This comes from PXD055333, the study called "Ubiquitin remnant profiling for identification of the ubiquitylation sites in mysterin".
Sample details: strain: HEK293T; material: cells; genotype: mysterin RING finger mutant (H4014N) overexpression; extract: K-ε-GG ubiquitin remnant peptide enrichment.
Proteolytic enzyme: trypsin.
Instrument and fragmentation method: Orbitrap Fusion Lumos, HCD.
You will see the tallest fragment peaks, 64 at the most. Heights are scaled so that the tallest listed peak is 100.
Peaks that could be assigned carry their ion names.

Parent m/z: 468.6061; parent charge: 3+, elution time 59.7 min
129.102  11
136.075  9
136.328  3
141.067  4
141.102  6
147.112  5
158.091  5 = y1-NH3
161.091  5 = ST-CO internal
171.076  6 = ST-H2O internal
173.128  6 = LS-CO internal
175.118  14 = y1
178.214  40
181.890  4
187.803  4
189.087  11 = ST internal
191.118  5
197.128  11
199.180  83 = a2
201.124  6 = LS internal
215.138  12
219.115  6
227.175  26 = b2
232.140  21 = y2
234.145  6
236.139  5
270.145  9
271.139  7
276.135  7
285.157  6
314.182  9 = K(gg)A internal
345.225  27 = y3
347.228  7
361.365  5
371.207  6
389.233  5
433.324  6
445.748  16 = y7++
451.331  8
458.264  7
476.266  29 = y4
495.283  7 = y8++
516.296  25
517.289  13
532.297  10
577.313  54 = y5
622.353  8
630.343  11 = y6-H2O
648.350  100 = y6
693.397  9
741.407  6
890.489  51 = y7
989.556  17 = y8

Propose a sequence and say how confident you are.
ILSTVK(gg)ATMLGR
Confidence in the match: 99%
Close rivals: none in contention

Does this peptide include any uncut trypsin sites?
It has none.

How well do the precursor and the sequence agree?
m/z (calc) = 468.6061; error = -0.1 ppm.